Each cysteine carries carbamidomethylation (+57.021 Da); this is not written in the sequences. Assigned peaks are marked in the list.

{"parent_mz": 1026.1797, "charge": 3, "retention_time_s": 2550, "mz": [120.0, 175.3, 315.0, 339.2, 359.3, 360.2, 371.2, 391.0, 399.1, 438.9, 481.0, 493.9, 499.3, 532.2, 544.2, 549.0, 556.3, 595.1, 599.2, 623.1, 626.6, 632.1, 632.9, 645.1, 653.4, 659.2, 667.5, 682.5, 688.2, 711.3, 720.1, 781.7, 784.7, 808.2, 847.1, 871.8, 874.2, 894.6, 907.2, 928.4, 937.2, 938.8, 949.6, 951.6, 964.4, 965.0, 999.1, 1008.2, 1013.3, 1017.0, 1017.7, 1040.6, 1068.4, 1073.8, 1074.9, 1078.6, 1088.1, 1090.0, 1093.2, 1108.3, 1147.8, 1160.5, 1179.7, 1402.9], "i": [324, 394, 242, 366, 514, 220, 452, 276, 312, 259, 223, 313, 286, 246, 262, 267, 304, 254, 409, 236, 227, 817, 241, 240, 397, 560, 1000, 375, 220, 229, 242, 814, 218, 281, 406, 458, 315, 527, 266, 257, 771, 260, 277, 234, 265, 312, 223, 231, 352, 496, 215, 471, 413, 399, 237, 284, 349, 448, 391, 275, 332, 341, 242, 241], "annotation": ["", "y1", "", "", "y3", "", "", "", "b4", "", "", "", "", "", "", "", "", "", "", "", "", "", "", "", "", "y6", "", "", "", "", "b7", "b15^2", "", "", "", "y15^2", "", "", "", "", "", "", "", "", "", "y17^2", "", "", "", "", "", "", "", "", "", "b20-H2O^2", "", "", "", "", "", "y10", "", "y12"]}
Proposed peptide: PADDHLAAEDLDAVQLELEQMLSNVALR
Conf.: 90%
Precursor mass error: -0.3 ppm; Share of listed intensity explained: 20%; Observed mass: 3075.517 Da; Residues whose order the peaks leave open: P1-D4, H5-A7, A8-L11, D12-A13, V14-Q15, E17-L18, E19-L22, S23-V25, A26-L27

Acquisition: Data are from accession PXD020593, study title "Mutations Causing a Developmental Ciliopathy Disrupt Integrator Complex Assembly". Species in the dataset: Drosophila melanogaster and Homo sapiens. Conditions of this sample: strain: S2. Enzymatic digestion was performed using trypsin. Instrument used: Orbitrap Fusion. Low-resolution MS/MS; allow 0.5 m/z on fragment masses.